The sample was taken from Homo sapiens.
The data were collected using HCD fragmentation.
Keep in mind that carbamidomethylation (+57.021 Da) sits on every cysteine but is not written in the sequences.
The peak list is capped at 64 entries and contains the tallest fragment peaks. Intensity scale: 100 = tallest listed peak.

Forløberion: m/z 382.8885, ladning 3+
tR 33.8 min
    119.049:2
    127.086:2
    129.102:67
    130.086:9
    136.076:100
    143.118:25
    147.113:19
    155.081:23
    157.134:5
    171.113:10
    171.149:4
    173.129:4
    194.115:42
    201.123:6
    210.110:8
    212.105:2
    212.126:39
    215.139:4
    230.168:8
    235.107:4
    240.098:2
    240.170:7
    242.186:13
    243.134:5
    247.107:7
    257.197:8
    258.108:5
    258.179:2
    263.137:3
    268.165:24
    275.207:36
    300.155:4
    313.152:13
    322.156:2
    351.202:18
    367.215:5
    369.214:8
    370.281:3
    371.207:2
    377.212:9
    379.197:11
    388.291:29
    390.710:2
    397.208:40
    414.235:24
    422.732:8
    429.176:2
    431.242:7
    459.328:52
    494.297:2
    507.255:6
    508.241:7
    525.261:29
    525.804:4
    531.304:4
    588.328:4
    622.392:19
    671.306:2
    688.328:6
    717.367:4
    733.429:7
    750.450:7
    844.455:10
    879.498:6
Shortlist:
1. PGLEQYAIKK - 99%
PTMs: none
Formula: C53H87N13O15
Share of listed intensity explained: 74%
Bonds covered: 8 of 9
Protein's organism: Homo sapiens
Order taken from the database: P1-G2
Peak annotations: a2 = 127.09 | y1-H2O = 129.10 | y1-NH3 = 130.09 | imm. Y = 136.08 | internal GL-CO = 143.12 | y1 = 147.11 | b2 = 155.08 | internal GL = 171.11 | internal LE-CO = 215.14 | y4++ = 230.17 | internal YA = 235.11 | internal EQ-H2O = 240.10 | a3 = 240.17 | internal IK = 242.19 | internal LE = 243.13 | y2-H2O = 257.20 | internal EQ = 258.11 | y2-NH3 = 258.18 | b3 = 268.17 | y2 = 275.21 | internal GLE = 300.16 | y6-NH3++ = 367.22 | a4 = 369.21 | y3-H2O = 370.28 | precursor-NH3+++ = 377.21 | b4-H2O = 379.20 | y3 = 388.29 | b4 = 397.21 | y7-H2O++ = 431.24 | y4 = 459.33 | b5-H2O = 507.26 | b5-NH3 = 508.24 | b5 = 525.26 | y5 = 622.39 | b6-NH3 = 671.31 | b6 = 688.33 | y6-NH3 = 733.43 | y6 = 750.45 | y7 = 879.50